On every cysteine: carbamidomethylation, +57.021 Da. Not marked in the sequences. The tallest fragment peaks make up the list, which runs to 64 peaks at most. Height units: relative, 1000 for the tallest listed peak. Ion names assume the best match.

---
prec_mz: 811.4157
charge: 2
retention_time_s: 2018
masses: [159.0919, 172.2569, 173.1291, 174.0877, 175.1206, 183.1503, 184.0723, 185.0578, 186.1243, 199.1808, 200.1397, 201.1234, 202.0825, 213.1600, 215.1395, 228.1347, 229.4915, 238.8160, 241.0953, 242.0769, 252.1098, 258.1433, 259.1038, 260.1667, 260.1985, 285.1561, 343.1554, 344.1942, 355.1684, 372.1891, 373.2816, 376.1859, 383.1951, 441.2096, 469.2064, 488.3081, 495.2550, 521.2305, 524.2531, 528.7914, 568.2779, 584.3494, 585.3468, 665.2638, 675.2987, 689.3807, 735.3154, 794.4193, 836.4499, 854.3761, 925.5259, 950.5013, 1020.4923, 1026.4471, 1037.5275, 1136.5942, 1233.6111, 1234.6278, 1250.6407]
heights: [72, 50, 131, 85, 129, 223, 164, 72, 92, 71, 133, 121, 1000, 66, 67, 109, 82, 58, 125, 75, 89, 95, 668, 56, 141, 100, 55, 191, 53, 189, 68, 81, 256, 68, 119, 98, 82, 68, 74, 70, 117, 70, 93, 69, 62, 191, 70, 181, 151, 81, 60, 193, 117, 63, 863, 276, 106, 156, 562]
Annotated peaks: 174.0877: a2; 184.0723: b2-H2O; 185.0578: b2-NH3; 200.1397: internal-IN-CO; 202.0825: b2; 228.1347: internal-IN; 241.0953: b3-H2O; 242.0769: b3-NH3; 258.1433: internal-SGI; 259.1038: b3; 260.1985: y2; 285.1561: internal-GIN; 344.1942: a4; 372.1891: b4; 373.2816: y3; 469.2064: b5-NH3; 488.3081: y4; 568.2779: b6-NH3; 689.3807: y6; 836.4499: y7; 950.5013: y8; 1037.5275: y9; 1136.5942: y10; 1233.6111: y11-NH3; 1250.6407: y11
Sequence: NSGINVSNFSNDLLK (confidence 0.99)
Monoisotopic mass: 1620.8107 Da
Intensity explained: 65%
Cleavages seen: 11 of 14
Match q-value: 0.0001

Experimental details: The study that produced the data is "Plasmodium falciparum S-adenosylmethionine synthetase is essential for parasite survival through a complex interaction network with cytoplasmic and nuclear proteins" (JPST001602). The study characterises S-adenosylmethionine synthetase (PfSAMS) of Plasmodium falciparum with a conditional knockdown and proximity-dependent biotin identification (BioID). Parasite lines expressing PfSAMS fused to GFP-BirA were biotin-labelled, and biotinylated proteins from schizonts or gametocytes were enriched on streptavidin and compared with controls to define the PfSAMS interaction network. Sample conditions: organism: Plasmodium falciparum; strain: NF54; extract: streptavidin pull-down of biotinylated proteins; method: nanoLC-MS/MS Orbitrap Exploris 480 DDA positive mode. Protein digestion was performed with trypsin. Fragmentation: HCD.